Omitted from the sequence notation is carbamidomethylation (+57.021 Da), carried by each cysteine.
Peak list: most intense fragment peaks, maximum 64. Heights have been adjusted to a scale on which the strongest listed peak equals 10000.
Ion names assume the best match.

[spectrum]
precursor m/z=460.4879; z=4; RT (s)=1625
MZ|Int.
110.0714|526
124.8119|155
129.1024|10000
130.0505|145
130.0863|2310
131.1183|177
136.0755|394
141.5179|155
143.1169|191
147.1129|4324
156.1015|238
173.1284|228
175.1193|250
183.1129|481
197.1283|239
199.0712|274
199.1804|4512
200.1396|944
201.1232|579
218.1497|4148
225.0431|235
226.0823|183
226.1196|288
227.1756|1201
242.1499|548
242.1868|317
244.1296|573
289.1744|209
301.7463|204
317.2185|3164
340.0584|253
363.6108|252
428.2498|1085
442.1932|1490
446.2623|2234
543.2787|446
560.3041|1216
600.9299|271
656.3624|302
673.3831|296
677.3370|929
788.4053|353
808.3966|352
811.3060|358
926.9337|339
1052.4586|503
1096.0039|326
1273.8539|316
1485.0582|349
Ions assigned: 129.1024 [y1-H2O] | 199.1804 [a2] | 147.1129 [y1] | 218.1497 [y2] | 317.2185 [y3] | 130.0863 [y1-NH3] | 446.2623 [y4] | 560.3041 [y5] | 227.1756 [b2] | 428.2498 [y4-H2O] | 200.1396 [y2-H2O] | 201.1232 [y2-NH3] | 244.1296 [int(KD)] | 110.0714 [immonium H] | 543.2787 [y5-NH3] | 242.1868 [int(IK)] | 656.3624 [b6] | 673.3831 [y6]
Interpretation: IIKDGEQHEDLNEVAK isolated at M+1 (0.90)
Modified residues: none; Calculated monoisotopic mass: 1836.9218 Da; Explained intensity: 78%; Bond coverage: 8 of 15; Residues whose order the peaks leave open: K3-E6, Q7-D10

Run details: The material is from Homo sapiens. The protease here was trypsin. Tandem mass spectra were obtained by HCD.